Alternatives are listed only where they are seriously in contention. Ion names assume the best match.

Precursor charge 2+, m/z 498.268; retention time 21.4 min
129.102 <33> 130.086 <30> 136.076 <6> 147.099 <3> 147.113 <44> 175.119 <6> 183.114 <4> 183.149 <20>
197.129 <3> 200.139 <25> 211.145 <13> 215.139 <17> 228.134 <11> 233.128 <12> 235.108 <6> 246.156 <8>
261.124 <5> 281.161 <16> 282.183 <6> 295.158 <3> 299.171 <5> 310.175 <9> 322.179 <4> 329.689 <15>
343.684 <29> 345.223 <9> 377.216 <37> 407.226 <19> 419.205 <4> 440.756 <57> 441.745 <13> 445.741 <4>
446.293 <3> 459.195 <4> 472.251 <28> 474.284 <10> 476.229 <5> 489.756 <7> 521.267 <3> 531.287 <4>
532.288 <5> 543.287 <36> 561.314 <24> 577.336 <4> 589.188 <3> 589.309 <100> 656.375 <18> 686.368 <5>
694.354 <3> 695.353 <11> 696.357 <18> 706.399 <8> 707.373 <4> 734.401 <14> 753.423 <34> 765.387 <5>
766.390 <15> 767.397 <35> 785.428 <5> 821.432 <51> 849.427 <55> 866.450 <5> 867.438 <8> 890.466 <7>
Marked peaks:
y1-H2O 129.102
y1-NH3 130.086
Imm-Y 136.076
y1 147.113
a2 235.108
b5^2 295.158
y2 310.175
b6^2 343.684
y3 407.226
b3 419.205
y7^2 440.756
b4-NH3 459.195
internal FRGL 474.284
b4 476.229
precursor-NH3^2 489.756
a5 561.314
y5 577.336
b5 589.309
b6 686.368
a7 821.432
b7 849.427
Proposed sequence: DFRGLPYK
Match confidence: 0.99
Share of listed intensity explained: 50%
From protein: Large ribosomal subunit protein uL5 (rplE, B2UQM3)
Organism: Akkermansia muciniphila
Precursor neutral mass: 994.521 Da
Order not shown by the fragments: F2-R3
Another precursor seems to contribute: NLAYADGLR, charge 2, m/z 496.76; its peaks: y1 175.119, b2 228.134, b3 299.171, y3 345.223, y5 531.287, y6 694.354, y7 765.387

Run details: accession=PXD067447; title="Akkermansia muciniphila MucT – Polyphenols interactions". The sample material stems from Akkermansia muciniphila ATCC BAA-835. The sample: strain: MucT (ATCC BAA-835); material: cells; medium: basal medium; treatment: vehicle control; time: 21 h. Proteolytic enzyme: trypsin. Mass spectrometer: Orbitrap Exploris 480. Fragmentation method: HCD.